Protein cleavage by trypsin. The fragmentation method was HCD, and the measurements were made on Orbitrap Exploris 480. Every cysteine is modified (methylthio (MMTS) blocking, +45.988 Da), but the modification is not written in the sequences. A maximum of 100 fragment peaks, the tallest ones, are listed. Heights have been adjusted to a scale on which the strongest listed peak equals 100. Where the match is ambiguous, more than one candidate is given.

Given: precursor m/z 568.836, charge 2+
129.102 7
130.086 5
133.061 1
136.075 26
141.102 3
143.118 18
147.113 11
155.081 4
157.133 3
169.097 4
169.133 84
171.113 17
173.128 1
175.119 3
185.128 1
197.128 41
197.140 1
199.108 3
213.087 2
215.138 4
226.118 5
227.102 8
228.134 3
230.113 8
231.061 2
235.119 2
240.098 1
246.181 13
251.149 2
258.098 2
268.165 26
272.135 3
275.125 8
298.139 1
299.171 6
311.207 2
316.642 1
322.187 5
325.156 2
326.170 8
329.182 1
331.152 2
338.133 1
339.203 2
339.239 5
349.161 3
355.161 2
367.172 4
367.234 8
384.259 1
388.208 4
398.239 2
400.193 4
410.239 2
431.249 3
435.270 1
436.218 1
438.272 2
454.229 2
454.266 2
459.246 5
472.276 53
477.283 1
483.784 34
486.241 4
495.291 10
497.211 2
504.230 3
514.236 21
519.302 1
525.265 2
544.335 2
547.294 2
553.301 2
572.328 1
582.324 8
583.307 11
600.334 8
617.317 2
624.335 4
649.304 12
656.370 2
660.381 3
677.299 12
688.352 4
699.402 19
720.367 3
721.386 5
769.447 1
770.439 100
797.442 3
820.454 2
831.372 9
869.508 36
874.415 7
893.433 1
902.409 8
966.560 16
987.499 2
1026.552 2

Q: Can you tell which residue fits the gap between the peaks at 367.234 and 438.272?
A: Measured gap 71.038 versus residue mass 71.037: a match to alanine (A).

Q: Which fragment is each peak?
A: 147.113 is y1 +K; 246.181 is y2 +V; 472.276 is y4 +PE; 600.334 is y5 +Q; 699.402 is y6 +V; 770.439 is y7 +A; 869.508 is y8 +V; 966.560 is y9 +P; 483.784 is y9++; 519.302 is y10++ +A; 171.113 is b2 +VA; 268.165 is b3 +P; 367.234 is b4 +V; 438.272 is b5 +A; 129.102 is y1-H2O; 130.086 is y1-NH3; 454.266 is y4-H2O; 582.324 is y5-H2O; 583.307 is y5-NH3; 143.118 is a2; 339.239 is a4; 141.102 is internal AP-CO; 169.097 is internal AP; 169.133 is internal PV-CO; 197.128 is internal PV; 199.108 is internal PE-CO; 226.118 is internal QP; 227.102 is internal PE; 228.134 is internal VQ; 299.171 is internal AVQ; 326.170 is internal PEV; 339.203 is internal APVA; 355.161 is internal QPE; 398.239 is internal VAVQ; 454.229 is internal VQPE; 495.291 is internal PVAVQ

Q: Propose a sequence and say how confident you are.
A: VAPVAVQPEVK [99%]

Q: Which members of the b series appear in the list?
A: b2, b3, b4 and b5.